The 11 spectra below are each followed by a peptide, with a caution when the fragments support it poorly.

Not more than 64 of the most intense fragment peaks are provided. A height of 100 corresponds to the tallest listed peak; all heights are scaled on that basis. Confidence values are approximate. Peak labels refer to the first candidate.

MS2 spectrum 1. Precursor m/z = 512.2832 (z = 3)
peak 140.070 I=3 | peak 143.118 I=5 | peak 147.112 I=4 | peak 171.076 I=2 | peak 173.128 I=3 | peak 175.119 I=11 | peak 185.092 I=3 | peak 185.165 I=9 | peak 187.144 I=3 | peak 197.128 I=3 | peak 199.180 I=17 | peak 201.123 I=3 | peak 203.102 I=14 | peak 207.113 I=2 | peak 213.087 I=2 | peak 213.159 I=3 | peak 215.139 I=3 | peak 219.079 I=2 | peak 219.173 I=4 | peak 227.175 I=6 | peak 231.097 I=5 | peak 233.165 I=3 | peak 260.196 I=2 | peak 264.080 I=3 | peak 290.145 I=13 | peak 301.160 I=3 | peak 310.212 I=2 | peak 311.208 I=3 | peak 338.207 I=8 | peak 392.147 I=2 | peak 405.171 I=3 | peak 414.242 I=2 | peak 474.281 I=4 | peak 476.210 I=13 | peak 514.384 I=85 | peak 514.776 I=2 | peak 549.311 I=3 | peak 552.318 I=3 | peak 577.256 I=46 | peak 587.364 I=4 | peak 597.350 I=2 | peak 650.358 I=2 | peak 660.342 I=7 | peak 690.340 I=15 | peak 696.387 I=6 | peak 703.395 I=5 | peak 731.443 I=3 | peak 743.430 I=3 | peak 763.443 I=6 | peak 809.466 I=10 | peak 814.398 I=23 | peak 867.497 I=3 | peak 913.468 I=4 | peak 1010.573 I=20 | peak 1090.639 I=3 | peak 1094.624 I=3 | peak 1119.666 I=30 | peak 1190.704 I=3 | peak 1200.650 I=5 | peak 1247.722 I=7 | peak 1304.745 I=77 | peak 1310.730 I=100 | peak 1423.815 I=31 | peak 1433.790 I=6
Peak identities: 175.119 y1 | 549.311 y5 | 696.387 y6 | 809.466 y7 | 1119.666 y10 | 1190.704 y11 | 1247.722 y12 | 1304.745 y13 | 1433.790 y14 | 231.097 b2 | 474.281 y4-18 | 213.087 b2-18 | 203.102 a2 | 311.208 PAK[+14.0157] internal
Best hit: TEGGAPAK[+14.0157]LFGFVAR
Match confidence: fairly confident, 85%
Close rivals: none in contention

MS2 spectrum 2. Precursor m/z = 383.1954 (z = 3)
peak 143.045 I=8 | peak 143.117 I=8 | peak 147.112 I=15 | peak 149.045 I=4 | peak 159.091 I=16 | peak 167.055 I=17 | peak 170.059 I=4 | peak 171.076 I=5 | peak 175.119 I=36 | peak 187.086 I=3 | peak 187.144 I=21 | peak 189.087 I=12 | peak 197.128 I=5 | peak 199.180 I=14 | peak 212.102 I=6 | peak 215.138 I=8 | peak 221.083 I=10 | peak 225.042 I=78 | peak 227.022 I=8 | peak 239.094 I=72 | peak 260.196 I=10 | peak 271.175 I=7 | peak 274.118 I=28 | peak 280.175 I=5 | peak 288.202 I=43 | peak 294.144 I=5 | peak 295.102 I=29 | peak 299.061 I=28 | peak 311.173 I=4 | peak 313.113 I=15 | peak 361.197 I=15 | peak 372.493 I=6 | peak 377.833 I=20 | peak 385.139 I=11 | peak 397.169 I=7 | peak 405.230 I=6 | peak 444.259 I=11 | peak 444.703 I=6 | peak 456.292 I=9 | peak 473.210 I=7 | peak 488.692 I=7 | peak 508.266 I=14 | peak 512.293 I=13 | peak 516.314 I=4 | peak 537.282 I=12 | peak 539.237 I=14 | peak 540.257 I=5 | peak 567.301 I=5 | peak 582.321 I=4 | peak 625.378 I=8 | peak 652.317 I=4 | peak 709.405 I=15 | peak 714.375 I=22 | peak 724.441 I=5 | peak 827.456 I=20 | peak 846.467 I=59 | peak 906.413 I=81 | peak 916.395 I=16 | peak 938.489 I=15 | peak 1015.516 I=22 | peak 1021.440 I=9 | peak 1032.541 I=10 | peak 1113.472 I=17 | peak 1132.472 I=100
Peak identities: 147.112 y1 | 260.196 y2 | 709.405 y5 | 846.467 y6 | 1032.541 y7 | 1015.516 y7-17 | 508.266 y7-17^2+ | 274.118 a2 | 159.091 immonium W
Best hit: DWHK[+14.0157]FC[+57.0215]LK
Match confidence: fairly confident, 90%
Close rivals: none in contention

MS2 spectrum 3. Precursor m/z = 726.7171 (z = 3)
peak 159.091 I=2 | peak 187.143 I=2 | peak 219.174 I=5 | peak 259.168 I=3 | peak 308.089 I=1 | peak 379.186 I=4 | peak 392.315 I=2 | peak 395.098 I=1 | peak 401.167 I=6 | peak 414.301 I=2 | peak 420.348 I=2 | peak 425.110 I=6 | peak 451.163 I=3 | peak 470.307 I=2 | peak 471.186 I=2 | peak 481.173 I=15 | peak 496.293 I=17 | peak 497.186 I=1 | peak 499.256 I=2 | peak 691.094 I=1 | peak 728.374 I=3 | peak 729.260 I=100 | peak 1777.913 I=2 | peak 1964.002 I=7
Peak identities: 470.307 y4 | 1777.913 y15 | 1964.002 y16 | 187.143 a2 | 159.091 immonium W
Best hit: TLWTVLDAIDQMWLPVVR with a sodium ion in place of a proton (+21.982 Da); the site is not settled
Match confidence: doubtful, 30%
Close rivals: none in contention

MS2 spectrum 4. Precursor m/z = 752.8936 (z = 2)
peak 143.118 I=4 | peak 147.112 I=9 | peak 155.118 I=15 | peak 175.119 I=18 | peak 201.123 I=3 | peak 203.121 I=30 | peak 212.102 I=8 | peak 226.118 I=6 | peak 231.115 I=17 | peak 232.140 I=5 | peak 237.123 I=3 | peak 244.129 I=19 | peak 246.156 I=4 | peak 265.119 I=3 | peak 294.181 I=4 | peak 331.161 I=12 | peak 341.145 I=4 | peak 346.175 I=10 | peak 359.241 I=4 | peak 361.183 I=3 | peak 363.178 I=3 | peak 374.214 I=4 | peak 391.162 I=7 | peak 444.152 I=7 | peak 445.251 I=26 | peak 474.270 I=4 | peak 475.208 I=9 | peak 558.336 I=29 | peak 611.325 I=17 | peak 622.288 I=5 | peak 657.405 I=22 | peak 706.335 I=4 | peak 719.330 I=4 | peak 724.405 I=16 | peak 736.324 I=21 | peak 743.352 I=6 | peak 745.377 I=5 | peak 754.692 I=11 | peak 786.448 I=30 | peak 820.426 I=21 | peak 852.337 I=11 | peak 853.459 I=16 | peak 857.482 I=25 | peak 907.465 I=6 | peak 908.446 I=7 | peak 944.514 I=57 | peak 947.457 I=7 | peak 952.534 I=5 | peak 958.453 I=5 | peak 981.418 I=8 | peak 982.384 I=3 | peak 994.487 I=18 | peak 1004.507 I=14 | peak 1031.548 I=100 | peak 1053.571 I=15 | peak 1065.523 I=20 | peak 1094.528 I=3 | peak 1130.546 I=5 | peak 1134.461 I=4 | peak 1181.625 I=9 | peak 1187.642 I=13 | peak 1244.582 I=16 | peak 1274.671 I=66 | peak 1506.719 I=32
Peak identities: 175.119 y1 | 246.156 y2 | 374.214 y3 | 445.251 y4 | 558.336 y5 | 657.405 y6 | 786.448 y7 | 857.482 y8 | 944.514 y9 | 1031.548 y10 | 1187.642 y11 | 1274.671 y12 | 231.115 b2 | 719.330 b7 | 947.457 b9 | 203.121 a2 | 226.118 SK[+27.9949]-18 internal | 244.129 SK[+27.9949] internal | 331.161 SK[+27.9949]S internal
Best hit: VMSK[+27.9949]SSAEVIAQAR
Match confidence: fairly confident, 90%
Close rivals: none in contention

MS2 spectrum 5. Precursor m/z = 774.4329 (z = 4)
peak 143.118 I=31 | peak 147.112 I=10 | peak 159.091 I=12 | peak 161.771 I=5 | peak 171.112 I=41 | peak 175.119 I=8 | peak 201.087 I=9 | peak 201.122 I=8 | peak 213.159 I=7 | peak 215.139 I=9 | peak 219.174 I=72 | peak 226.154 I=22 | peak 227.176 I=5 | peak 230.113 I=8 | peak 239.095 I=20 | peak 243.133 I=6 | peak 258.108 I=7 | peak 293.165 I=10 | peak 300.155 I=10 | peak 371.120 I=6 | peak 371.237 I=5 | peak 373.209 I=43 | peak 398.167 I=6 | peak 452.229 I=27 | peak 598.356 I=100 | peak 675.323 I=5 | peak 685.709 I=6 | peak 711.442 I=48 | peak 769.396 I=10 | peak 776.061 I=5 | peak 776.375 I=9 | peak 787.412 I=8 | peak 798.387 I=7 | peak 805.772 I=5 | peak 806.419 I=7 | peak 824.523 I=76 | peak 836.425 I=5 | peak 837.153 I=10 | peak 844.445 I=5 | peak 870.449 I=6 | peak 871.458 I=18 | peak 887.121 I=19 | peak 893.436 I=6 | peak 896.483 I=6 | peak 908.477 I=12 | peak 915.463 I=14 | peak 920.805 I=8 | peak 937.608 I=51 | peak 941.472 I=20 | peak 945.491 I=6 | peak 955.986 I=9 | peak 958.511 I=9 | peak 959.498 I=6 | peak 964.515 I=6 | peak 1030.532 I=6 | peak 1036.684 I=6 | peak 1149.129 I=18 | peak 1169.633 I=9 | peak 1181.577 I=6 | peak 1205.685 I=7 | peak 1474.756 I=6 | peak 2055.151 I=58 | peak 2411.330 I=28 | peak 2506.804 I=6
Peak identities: 147.112 y1 | 373.209 y3 | 598.356 y5 | 711.442 y6 | 824.523 y7 | 937.608 y8 | 1036.684 y9 | 2055.151 y18 | 1149.129 y20^2+ | 1205.685 y21^2+ | 837.153 y22^3+ | 171.112 b2 | 300.155 b3 | 964.515 b18^2+ | 955.986 b18-17^2+ | 143.118 a2 | 201.087 AE internal | 213.159 VL internal | 215.139 IT internal | 226.154 PK internal | 227.176 LI internal | 230.113 TQ internal | 243.133 LE internal | 258.108 AEG internal
Best hit: VAEGTQVLELPFK[+14.0157]GDDITMVLILPKPEK
Match confidence: tentative, 55%
Close rivals: VAEGTQVLELPFKGD[+14.0157]DITMVLILPKPEK - doubtful, 10%; VAEGTQVLELPFKGDD[+14.0157]ITMVLILPKPEK - doubtful, 10%
These differ only in where the modification sits.

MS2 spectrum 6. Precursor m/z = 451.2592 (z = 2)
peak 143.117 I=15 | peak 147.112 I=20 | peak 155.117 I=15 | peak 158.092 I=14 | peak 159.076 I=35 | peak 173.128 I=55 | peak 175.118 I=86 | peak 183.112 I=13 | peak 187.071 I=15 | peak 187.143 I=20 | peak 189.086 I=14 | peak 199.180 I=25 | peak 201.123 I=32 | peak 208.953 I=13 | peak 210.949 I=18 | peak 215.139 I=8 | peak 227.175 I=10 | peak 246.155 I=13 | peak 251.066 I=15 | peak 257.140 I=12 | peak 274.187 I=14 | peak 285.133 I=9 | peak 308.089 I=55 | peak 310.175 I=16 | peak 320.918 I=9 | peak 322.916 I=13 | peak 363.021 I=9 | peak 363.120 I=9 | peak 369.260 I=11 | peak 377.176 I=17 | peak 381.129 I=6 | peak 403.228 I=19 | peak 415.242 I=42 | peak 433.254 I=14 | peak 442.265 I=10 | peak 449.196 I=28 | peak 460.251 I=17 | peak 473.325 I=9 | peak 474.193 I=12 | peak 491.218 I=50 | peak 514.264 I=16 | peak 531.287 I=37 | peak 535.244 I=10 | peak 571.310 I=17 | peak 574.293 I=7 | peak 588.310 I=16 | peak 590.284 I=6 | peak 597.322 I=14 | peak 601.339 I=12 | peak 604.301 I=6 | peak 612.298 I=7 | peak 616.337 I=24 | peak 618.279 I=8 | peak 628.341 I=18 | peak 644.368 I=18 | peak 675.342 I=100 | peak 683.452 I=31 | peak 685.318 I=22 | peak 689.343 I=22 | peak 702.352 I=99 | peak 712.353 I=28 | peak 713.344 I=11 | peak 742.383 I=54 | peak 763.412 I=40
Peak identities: no assignments
Best hit: none found

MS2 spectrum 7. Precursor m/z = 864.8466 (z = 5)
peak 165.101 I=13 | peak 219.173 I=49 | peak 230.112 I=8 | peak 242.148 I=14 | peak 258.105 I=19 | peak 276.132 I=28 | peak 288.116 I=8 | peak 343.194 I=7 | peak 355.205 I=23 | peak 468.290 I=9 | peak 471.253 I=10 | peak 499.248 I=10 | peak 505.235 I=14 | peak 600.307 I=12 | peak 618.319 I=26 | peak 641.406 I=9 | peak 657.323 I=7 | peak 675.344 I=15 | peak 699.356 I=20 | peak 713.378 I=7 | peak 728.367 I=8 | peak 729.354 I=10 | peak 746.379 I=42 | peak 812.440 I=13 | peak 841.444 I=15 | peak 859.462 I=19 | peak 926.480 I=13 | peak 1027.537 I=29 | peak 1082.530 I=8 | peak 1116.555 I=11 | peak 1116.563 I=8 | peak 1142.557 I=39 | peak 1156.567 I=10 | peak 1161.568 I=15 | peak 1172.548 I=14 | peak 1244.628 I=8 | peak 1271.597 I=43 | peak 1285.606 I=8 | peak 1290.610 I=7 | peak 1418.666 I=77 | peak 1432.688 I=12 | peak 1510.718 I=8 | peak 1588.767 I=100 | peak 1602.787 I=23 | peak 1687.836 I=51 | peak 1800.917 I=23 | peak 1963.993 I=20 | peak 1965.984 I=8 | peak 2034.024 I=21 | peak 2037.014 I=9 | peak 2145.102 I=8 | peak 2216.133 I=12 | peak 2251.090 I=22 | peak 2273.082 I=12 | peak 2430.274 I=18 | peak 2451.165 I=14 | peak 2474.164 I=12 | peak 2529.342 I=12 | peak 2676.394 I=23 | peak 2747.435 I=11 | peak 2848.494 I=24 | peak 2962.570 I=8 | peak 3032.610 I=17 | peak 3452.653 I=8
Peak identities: 276.132 b2 | 505.235 b5 | 618.319 b6 | 675.344 b7 | 746.379 b8 | 859.462 b9 | 1116.563 b11 | 1244.628 b34^3+ | 600.307 b6-18 | 657.323 b7-18 | 728.367 b8-18 | 729.354 b8-17 | 841.444 b9-18
Best hit: FQSAAIGALQEASEAYLVGLFEDTNLC[+57.0215]AIH[+57.0215]AKRVTIMPK
Match confidence: doubtful, 20%
Close rivals: FQSAAIGALQEASEAYLVGLFEDTNLC[+57.0215]AIHAK[+57.0215]RVTIMPK - doubtful, 10%; FQSAAIGALQEASEAYLVGLFEDTNLC[+57.0215]AIHAKRVTIM[+57.0215]PK - doubtful, 5%
These differ only in where the modification sits.

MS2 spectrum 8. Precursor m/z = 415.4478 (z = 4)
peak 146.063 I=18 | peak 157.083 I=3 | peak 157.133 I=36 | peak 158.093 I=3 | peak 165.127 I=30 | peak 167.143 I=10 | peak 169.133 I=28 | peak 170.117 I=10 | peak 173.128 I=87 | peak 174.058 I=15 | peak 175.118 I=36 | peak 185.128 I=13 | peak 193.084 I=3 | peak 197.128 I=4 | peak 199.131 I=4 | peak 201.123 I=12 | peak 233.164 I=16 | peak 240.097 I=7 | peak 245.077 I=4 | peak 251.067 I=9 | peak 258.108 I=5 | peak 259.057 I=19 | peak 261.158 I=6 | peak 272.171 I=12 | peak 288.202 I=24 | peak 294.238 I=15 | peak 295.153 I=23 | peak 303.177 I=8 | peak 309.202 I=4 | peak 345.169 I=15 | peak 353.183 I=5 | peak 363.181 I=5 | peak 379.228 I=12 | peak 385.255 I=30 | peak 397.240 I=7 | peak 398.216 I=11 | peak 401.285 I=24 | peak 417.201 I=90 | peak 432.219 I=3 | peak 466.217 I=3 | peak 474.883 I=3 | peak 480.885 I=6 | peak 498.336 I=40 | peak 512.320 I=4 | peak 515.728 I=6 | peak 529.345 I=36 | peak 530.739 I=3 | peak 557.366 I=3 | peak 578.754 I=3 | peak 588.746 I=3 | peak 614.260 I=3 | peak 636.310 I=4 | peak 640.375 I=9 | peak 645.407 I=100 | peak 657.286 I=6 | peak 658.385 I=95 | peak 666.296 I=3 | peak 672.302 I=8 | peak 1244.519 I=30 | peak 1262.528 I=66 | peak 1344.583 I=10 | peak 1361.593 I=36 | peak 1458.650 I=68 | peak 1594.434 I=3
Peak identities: 175.118 y1 | 303.177 y2 | 432.219 y3 | 636.310 y5 | 1262.528 y11 | 1361.593 y12 | 1458.650 y13 | 201.123 b2 | 397.240 b4 | 158.093 y1-17 | 1244.519 y11-18 | 672.302 y12-18^2+ | 173.128 a2
Best hit: SLPVSDSVLSGFEQR and a calcium ion in place of two protons (+37.947 Da), position not fixed by the fragments
Match confidence: fairly confident, 90%
Close rivals: none in contention

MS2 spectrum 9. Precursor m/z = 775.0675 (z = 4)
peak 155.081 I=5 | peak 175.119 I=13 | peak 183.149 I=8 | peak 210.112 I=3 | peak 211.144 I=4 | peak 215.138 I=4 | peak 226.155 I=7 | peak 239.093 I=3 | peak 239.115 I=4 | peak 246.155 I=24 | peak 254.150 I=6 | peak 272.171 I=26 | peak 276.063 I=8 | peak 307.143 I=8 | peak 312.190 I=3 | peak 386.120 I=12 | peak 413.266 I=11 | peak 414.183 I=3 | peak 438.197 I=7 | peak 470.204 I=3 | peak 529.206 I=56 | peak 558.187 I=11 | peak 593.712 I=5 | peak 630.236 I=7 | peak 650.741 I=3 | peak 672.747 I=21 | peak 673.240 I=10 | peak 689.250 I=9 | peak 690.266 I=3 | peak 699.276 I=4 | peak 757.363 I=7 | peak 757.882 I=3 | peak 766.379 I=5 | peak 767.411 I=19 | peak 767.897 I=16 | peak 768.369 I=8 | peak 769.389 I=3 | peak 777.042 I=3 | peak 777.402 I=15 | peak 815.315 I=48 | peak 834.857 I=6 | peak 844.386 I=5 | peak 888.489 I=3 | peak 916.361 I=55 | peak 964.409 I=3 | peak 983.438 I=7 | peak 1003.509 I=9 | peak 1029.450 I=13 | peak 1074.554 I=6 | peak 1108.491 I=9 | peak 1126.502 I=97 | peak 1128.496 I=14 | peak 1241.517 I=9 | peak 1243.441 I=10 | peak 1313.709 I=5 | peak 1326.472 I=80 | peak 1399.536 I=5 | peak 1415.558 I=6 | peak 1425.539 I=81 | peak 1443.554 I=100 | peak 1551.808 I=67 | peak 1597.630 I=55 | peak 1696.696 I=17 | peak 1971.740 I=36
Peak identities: no assignments
Best hit: not identified

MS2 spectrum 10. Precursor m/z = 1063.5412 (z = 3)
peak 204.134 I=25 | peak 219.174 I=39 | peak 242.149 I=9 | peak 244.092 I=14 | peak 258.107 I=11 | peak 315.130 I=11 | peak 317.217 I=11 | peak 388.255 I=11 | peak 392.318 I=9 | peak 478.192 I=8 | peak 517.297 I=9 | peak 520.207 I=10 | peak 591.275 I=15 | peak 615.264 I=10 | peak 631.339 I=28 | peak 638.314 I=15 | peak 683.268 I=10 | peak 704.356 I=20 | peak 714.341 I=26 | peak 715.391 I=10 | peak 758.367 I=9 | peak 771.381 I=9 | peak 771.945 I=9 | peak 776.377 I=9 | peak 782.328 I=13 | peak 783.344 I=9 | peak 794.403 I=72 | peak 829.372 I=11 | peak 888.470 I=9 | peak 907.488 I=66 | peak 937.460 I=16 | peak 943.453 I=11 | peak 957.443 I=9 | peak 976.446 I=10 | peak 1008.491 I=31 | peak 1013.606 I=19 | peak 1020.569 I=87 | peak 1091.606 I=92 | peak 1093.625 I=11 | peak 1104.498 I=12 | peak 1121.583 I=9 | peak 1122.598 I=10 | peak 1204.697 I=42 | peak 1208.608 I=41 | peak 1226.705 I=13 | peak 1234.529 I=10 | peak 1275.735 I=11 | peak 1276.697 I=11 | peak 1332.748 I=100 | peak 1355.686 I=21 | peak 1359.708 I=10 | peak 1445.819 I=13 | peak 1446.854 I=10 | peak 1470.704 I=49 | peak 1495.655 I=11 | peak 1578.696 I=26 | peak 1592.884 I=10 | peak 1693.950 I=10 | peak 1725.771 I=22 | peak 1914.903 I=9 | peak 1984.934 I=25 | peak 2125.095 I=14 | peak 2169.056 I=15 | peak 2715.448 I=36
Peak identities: 204.134 y2 | 317.217 y3 | 388.255 y4 | 517.297 y5 | 631.339 y6 | 794.403 y7 | 907.488 y8 | 1020.569 y9 | 1091.606 y10 | 1204.697 y11 | 1275.735 y12 | 1332.748 y13 | 1445.819 y14 | 1592.884 y15 | 1693.950 y16 | 615.264 b5 | 714.341 b6 | 829.372 b7 | 976.446 b8 | 1104.498 b9 | 1495.655 b12 | 957.443 b16^2+ | 1984.934 b17 | 2169.056 b19 | 1578.696 b13-18 | 1725.771 b14-18 | 242.149 LGA internal | 244.092 DQ internal | 258.107 QE internal | 315.130 NEA internal | 478.192 YNEA internal | 520.207 N[+0.9840]FQE internal
Best hit: NKDQEVN[+0.9840]FQEYVTFLGALALIYNEALKG
Match confidence: fairly confident, 95%
Close rivals: none in contention

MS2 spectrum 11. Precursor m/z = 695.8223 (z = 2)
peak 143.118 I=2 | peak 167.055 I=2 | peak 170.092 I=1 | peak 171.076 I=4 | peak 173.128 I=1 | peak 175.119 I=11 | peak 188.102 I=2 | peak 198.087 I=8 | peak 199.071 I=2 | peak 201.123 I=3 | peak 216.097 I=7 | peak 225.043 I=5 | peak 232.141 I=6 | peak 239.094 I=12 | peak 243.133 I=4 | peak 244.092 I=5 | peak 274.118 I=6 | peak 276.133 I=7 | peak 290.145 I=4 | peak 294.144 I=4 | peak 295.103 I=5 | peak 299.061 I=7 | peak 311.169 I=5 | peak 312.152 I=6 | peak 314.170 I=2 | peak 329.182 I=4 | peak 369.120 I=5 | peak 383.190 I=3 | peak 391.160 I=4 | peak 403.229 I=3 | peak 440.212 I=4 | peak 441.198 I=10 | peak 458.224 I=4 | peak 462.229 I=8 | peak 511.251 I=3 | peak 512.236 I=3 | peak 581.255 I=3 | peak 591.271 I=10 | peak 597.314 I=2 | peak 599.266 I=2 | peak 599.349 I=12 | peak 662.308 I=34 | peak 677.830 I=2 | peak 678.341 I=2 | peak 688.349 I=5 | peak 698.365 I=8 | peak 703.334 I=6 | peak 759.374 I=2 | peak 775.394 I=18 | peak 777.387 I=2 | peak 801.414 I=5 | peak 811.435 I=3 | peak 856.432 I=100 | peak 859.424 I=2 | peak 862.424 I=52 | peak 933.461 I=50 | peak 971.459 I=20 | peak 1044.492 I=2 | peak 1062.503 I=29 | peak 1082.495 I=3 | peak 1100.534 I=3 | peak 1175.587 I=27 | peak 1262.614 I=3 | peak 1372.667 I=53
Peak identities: 175.119 y1 | 290.145 y2 | 403.229 y3 | 599.349 y5 | 759.374 y6 | 856.432 y7 | 971.459 y8 | 1082.495 y9-17 | 274.118 b3-18 | 391.160 FQD internal
Best hit: GSFQDPC[+57.0215]PVLDR
Match confidence: confident, 99%
Close rivals: none in contention

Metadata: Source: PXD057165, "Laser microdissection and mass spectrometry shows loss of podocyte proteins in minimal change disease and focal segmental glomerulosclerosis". This one is from Homo sapiens. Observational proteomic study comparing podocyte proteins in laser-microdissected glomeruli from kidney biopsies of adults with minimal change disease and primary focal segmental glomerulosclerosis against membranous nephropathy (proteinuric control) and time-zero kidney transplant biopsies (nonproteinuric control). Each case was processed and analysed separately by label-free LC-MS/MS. FFPE kidney sections on PEN slides, deparaffinized; glomeruli laser-microdissected; proteins extracted by heating at 98°C in Tris/zwittergent, reduced with TCEP, alkylated with iodoacetamide, digested with trypsin/LysC; label-free LC-MS/MS on Q Exactive. The digestion used trypsin. Spectra from Q Exactive.